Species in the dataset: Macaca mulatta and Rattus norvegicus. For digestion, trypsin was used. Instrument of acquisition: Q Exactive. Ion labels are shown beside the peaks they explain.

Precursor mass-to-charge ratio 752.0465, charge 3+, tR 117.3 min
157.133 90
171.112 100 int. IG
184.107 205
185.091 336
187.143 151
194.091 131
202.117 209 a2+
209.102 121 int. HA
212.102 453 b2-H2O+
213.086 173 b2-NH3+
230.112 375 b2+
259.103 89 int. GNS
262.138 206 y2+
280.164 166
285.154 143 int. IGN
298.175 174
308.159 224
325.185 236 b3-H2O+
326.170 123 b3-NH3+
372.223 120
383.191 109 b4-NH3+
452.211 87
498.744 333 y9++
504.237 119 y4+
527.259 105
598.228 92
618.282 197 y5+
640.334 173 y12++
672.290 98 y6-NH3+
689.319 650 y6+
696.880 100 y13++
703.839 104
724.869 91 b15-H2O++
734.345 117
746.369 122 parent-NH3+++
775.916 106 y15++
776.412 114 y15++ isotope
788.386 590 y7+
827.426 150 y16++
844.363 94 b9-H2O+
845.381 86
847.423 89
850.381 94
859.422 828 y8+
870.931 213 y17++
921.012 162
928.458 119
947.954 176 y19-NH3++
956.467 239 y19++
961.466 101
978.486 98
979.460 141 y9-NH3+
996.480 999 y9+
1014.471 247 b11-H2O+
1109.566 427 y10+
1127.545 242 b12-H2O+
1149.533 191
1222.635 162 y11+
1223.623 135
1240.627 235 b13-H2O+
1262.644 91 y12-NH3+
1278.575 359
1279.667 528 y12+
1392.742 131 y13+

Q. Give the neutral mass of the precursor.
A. By the relation M = (m/z − 1.00728) × 3, M is 2253.118 Da.

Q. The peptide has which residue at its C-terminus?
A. Lysine, written K.

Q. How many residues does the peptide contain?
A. 22 residues long.

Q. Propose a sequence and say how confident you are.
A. QTIGNSCGTIGLIHAVANNQDK
Estimated confidence: 0.99